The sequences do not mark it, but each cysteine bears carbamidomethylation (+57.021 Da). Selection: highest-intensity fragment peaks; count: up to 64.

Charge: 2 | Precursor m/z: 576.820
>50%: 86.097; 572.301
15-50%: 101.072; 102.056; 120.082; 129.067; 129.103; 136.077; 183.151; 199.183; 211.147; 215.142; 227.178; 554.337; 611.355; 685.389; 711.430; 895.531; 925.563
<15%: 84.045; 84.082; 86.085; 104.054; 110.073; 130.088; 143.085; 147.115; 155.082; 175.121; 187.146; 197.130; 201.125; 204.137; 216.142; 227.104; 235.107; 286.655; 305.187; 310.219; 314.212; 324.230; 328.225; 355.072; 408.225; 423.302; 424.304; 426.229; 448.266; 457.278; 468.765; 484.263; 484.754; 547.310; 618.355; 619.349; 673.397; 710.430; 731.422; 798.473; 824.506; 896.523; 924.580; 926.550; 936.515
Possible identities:
  GAEPLLPWNR (99%)
Formula: C53H81N15O14 | Monoisotopic mass: 1151.6087 Da | Matched intensity: 38% | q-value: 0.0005 | Neutral mass: 1151.625 Da | Termini: one end was not made by the enzyme | Residues the ladder does not order: G1-A2, P7-N9
Ions assigned: y1 +R (175.121) | y4 +PWN (572.301) | y5 +L (685.389) | y6 +L (798.473) | y7 +P (895.531) | y7²⁺ (448.266) | b2 +GA (129.067) | a2 (101.072) | internal-PLL (324.230) | immonium E-H2O (84.045) | immonium L/I (86.097) | immonium E (102.056)

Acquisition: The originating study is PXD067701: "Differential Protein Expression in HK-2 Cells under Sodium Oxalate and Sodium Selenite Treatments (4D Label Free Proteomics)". The origin of the sample is Homo sapiens. Sample details: strain: HK-2; material: cells. Digestion: trypsin. MS instrument: Q Exactive | fragmentation: HCD.